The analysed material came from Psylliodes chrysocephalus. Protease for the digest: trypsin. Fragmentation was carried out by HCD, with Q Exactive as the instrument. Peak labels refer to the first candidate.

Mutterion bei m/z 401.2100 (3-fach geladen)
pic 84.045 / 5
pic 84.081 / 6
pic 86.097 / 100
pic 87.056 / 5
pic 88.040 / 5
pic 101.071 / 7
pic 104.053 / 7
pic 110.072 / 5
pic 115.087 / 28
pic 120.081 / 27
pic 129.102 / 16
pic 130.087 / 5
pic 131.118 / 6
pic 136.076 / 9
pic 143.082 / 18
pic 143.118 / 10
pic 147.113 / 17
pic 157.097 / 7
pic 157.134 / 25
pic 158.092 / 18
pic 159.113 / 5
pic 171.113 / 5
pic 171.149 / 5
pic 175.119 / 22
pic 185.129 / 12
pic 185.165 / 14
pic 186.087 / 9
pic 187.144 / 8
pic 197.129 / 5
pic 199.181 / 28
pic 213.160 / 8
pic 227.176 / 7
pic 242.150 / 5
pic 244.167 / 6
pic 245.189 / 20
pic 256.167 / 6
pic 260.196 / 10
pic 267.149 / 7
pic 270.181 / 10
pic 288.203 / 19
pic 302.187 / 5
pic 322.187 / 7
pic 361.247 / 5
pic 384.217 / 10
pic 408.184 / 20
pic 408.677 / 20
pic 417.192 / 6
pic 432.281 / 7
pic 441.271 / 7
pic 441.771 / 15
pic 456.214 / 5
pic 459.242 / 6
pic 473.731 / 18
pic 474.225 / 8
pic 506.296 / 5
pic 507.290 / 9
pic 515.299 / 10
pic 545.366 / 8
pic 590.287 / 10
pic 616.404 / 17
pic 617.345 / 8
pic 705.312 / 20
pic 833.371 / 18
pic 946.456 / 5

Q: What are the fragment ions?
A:
y1 +R	175.12
y2 +F	322.19
y3 +H	459.24
y4 +M	590.29
y5 +D	705.31
y6 +Q	833.37
y6++	417.19
y7 +L	946.46
y7++	473.73
b2 +AA	143.08
b3 +L	256.17
y1-NH3	158.09
y6-H2O++	408.18
y6-NH3++	408.68
a2	115.09
int. AL-CO	157.13
int. AL	185.13
int. LL-CO	199.18
int. LL	227.18
int. LQ	242.15
Imm-Q-NH3	84.05
Imm-L/I	86.10
Imm-D	88.04
Imm-Q	101.07
Imm-M	104.05
Imm-H	110.07
Imm-F	120.08

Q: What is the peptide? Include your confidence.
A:
1. AALLQDMHFR, almost certain, 99%

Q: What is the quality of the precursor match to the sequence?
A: +0.7 ppm, based on a calculated m/z of 401.2097.

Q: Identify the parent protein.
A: Agenet-like domain-containing protein (PSYICH_LOCUS2203, A0A9P0CHW2), residues 209 to 218.